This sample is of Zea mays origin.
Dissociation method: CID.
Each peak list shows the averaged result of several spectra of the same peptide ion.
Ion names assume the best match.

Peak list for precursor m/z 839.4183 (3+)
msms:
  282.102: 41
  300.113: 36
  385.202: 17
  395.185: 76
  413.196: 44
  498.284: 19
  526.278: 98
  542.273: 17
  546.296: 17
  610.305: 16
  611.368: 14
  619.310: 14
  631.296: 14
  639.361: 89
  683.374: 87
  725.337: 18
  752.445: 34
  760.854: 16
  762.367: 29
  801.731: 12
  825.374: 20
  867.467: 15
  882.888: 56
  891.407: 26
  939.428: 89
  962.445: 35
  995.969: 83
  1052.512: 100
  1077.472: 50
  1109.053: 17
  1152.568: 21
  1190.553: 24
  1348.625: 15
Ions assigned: 282.102 -> b3-18; 300.113 -> b3; 385.202 -> a4; 395.185 -> b4-18; 413.196 -> b4; 498.284 -> a5; 526.278 -> b5; 546.296 -> y4; 611.368 -> a6; 631.296 -> y11^2; 639.361 -> b6; 725.337 -> y13^2; 752.445 -> b7; 760.854 -> y14^2; 762.367 -> y6; 825.374 -> y15^2; 867.467 -> b8; 882.888 -> y16^2; 891.407 -> y7; 939.428 -> y17^2; 962.445 -> y8; 995.969 -> y18^2; 1052.512 -> y19^2; 1077.472 -> y9; 1109.053 -> y20^2; 1152.568 -> y21^2; 1190.553 -> y10; 1348.625 -> y12
Suggested sequence: DPSILLLDEATSALDAESEHYVK
Probability correct: 0.99
PTMs: none; Chemical formula: C110H174N26O41; Calculated monoisotopic mass: 2515.2330 Da